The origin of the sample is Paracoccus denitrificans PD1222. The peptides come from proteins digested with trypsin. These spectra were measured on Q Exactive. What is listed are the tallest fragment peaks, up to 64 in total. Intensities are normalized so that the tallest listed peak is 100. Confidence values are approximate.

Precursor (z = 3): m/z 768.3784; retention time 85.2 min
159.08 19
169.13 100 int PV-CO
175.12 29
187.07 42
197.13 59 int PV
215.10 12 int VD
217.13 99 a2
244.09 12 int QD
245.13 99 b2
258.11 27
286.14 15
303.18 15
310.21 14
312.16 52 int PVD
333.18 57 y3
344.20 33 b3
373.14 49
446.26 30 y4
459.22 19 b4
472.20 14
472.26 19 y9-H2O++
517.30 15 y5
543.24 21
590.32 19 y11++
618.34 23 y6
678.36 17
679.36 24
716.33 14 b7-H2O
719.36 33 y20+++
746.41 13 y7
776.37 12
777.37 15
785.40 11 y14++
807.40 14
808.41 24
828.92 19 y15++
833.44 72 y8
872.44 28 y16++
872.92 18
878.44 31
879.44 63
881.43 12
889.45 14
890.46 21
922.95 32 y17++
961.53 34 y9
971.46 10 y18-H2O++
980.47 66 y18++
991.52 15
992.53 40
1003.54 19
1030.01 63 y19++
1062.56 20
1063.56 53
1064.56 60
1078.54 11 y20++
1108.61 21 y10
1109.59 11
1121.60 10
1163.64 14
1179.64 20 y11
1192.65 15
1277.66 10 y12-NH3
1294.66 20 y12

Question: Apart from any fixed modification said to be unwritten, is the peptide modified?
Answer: None to report.

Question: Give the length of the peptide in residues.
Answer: Peptide length = 21 residues.

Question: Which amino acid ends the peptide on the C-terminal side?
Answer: Lysine (K).

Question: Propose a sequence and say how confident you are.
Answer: FPVDTSSFQDAFKSQTALGEK, 0.99
Probably co-isolated: DAADVAIAEGFAVER [z=2] - 175.12 (y1), 187.07 (b2), 258.11 (b3), 373.14 (b4), 472.20 (b5), 543.24 (b6), 678.36 (y6), 807.40 (y7), 878.44 (y8), 991.52 (y9), 1062.56 (y10)